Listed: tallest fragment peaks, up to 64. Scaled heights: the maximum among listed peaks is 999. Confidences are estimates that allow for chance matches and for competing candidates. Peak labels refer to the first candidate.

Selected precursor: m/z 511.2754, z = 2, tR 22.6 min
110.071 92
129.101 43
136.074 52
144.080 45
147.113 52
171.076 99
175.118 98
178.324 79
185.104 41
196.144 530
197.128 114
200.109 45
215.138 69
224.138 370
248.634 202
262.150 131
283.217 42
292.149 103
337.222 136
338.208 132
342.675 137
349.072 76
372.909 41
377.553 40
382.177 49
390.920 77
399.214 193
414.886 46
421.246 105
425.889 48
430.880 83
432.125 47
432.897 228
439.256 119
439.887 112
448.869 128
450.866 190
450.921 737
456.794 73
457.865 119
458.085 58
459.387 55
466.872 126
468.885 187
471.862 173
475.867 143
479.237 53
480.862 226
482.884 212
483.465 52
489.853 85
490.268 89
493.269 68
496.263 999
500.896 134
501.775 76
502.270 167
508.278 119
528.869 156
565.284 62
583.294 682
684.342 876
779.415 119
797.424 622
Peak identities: 110.07 [imm. H], 175.12 [y1], 197.13 [a2], 215.14 [int LT], 248.63 [y4(2+)], 262.15 [y2], 292.15 [y5(2+)], 338.21 [b3], 342.68 [y6(2+)], 382.18 [y3-NH3], 399.21 [y3], 421.25 [b4-H2O], 439.26 [b4], 479.24 [y4-NH3], 496.26 [y4], 502.27 [p-H2O(2+)], 508.28 [b5-H2O], 565.28 [y5-H2O], 583.29 [y5], 684.34 [y6], 779.42 [y7-H2O], 797.42 [y7]
Best match: [Gln->pyro-Glu]-QLLTSPHSR, 99%
Theoretical neutral mass: 1020.5352 Da
Share of listed intensity explained: 49%
Cleavages seen: 7 of 8
Observed mass: 1020.536 Da
Residues whose order the peaks leave open: Q1-L2

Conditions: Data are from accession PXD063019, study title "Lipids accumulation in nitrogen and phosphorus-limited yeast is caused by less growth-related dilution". Species listed for the study: Yarrowia lipolytica and Rhodotorula toruloides. The sample: strain: IFO0880; material: cells; method: label-free data-dependent acquisition, Orbitrap Fusion Lumos. Digestion was done with trypsin. For these spectra the fragmentation method was HCD.